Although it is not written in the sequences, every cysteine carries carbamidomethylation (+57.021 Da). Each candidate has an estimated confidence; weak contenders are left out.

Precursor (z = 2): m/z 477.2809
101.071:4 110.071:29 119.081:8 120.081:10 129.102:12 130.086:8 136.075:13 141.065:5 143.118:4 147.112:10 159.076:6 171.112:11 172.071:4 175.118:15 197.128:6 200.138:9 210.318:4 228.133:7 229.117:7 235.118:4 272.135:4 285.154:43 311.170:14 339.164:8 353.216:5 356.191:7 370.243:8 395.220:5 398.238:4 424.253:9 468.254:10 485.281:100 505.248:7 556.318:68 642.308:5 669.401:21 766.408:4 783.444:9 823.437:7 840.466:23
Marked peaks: 175.118 y1+ | 485.281 y4+ | 556.318 y5+ | 669.401 y6+ | 783.444 y7+ | 840.466 y8+ | 171.112 b2+ | 285.154 b3+ | 398.238 b4+ | 272.135 y2-NH3+ | 468.254 y4-NH3+ | 823.437 y8-NH3+ | 143.118 a2+ | 370.243 a4+ | 172.071 internal-GN | 197.128 internal-PV | 200.138 internal-NL-CO | 228.133 internal-NL | 311.170 internal-PVN | 356.191 internal-GNLA
Top candidate: LGNLAPVNR
Conf.: 0.99
Runners-up: nothing close
PTMs: none | Bond coverage: 6 of 8 | Precursor neutral mass: 952.547 Da

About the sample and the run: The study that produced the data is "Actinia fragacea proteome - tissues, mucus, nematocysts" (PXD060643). The sample originates from Actinia fragacea. Recorded for this sample: extract: SDT buffer protein extract, trypsin digest. Proteins were digested with trypsin. Analysis was carried out on Q Exactive HF.